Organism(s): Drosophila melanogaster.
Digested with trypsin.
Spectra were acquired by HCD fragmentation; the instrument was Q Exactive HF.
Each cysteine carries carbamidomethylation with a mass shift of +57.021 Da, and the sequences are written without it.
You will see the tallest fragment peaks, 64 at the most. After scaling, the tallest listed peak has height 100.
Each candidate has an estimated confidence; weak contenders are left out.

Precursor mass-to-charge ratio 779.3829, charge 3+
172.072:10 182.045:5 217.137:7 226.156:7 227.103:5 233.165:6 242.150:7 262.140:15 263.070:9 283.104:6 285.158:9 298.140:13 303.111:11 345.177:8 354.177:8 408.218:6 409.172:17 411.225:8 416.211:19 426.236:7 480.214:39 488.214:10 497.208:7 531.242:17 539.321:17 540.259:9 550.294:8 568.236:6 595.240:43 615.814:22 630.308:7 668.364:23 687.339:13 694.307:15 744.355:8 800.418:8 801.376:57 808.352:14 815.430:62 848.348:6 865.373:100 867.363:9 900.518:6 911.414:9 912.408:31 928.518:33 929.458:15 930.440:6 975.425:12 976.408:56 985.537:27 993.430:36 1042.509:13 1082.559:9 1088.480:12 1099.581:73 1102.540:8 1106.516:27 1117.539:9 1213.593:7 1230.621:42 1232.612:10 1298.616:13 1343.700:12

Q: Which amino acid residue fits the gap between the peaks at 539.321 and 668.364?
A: The gap equals 129.043 and corresponds to glutamate (E), which has a residue mass of 129.043.

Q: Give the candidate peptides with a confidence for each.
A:
#1 KPEAIEFIGNMLQGNVDAM(+15.99)DK - confident

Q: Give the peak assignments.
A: y8 (865.373); b10 (1099.581); b7 (815.430); y8-CH4SO (801.376); y9-NH3 (976.408); y5 (595.240); b11 (1230.621); y4 (480.214); y9 (993.430); b8 (928.518); y10 (1106.516); b9 (985.537); b6 (668.364); b11++ (615.814); b5 (539.321); y3 (409.172); y5-CH4SO (531.242); y6 (694.307); y2 (262.140); y7 (808.352); PEA internal (298.140); PEAIEF internal (687.339); y9-H2O (975.425); b12 (1343.700); GNM internal (303.111); GN internal (172.072); y9-H2O++ (488.214); IGN internal (285.158); M(+15.99)D internal (263.070); b10-NH3 (1082.559); PEAI internal (411.225); y3-CH4SO (345.177); b10++ (550.294); y7-CH4SO (744.355); LQ internal (242.150); y6-CH4SO (630.308); b4 (426.236); b11-NH3 (1213.593); b2 (226.156); a8 (900.518); y8-NH3 (848.348); b7++ (408.218); PE internal (227.103)

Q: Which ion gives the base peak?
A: The ion y8 gives the peak at m/z 865.373; it corresponds to the last 8 residues (GNVDAMDK), charge 1+.

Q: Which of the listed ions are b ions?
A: b2, b4, b5, b6, b7, b8, b9, b10, b11 and b12.

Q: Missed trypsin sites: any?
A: Zero missed sites.